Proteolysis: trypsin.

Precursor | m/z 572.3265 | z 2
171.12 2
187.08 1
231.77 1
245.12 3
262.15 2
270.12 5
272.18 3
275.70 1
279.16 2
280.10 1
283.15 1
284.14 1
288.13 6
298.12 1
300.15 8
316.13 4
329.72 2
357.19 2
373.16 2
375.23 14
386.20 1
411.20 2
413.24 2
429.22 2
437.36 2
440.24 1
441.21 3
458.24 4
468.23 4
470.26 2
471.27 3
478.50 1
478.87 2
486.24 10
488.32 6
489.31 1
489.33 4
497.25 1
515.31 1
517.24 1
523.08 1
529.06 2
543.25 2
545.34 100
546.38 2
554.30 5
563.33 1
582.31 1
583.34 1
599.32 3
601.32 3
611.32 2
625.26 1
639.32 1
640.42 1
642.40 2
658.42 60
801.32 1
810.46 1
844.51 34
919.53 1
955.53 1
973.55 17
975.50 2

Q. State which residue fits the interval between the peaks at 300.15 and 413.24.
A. With a residue mass of 113.08, leucine or isoleucine (L/I) matches the gap of 113.09.

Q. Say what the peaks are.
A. y4 at 488.32, y7 +LGW at 844.51, y8 +E at 973.55, b2 +[+57.0215]-IE at 300.15, b3 +L at 413.24, b4 +G at 470.26, y4-NH3 at 471.27, y8-H2O at 955.53, p-H2O++ at 563.33, int LGW at 357.19

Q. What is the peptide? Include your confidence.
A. [+57.0215]-IELGWEVIK
Assignment confidence: good
Close rivals: none found

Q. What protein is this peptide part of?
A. Serine-protein kinase ATM (ATM, Q13315), residues 389 to 397.

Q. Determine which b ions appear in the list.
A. b2, b3 and b4.